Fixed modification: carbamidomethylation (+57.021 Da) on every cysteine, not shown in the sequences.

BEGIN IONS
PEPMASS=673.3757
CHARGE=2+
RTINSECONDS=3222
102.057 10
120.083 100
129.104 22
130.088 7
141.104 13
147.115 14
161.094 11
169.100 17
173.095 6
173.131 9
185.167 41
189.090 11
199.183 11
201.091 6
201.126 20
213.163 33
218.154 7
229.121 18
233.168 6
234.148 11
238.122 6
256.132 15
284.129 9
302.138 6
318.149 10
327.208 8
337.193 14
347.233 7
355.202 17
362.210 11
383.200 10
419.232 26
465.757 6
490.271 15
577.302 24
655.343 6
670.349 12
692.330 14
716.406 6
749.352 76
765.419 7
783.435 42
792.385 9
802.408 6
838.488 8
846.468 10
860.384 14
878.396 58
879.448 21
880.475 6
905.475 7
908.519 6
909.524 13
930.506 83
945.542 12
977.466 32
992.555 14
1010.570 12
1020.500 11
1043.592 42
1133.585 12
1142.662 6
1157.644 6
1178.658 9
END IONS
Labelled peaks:
| m/z | ion |
|---|---|
| 102.06 | imm(E) |
| 129.10 | y1-H2O+ |
| 130.09 | y1-NH3+ |
| 147.12 | y1+ |
| 185.17 | a2+ |
| 213.16 | b2+ |
| 234.15 | y2+ |
| 792.39 | y7+ |
| 905.48 | y8+ |
| 1020.50 | y9+ |
| 1133.59 | y10+ |
Sequences that fit:
* VLLDLSNELDSK | 0.90
PTMs: none
Chemical formula: C58H100N14O22
Calculated monoisotopic mass: 1344.7137 Da
Taxon: Brochothrix thermosphacta

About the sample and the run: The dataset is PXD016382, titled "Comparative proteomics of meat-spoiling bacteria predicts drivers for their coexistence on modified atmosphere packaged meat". Sample conditions: material: bacterial cells; medium: meat simulation medium; time: exponential growth phase. Protease for the digest: trypsin. MS instrument: Q Exactive HF-X | fragmentation: HCD.